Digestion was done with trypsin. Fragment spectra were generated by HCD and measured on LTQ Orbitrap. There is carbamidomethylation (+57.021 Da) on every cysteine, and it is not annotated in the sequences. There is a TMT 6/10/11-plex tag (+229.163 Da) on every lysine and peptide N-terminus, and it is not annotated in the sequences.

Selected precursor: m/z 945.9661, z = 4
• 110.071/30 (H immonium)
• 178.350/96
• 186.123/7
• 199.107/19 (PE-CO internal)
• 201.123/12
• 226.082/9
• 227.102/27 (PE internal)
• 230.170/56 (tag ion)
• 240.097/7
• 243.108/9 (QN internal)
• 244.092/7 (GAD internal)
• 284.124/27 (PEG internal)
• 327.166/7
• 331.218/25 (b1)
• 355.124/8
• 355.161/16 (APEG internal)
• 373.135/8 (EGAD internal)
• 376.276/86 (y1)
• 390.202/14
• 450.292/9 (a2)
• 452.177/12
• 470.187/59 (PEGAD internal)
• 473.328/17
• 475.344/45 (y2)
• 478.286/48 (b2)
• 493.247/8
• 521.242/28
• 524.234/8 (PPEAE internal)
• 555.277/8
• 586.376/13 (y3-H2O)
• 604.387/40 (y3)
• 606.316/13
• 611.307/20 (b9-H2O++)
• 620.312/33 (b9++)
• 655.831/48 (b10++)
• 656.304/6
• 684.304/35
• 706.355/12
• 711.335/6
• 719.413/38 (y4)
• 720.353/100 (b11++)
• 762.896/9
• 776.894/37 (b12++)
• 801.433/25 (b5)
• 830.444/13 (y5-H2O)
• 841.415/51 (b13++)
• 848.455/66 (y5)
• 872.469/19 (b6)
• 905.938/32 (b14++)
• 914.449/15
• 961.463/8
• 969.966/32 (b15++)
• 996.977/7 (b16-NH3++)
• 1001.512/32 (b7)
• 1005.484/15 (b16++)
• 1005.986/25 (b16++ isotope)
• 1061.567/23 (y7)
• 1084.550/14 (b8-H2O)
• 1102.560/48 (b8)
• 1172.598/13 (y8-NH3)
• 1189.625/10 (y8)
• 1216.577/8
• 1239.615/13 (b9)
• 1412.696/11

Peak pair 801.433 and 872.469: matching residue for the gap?
The spacing of 71.036 matches alanine (A), whose residue mass is 71.037.

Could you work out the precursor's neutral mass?
3779.835 Da; that is (m/z − 1.00728) times 4.

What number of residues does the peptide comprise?
Residues: 30.

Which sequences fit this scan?
  TFPPEAETHAELEEQAPEGADIQNVEDEVK (firm)

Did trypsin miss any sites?
The peptide contains none.

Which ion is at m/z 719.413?
mz=719.413; ion=y4; description=the last 4 residues (DEVK), charge 1+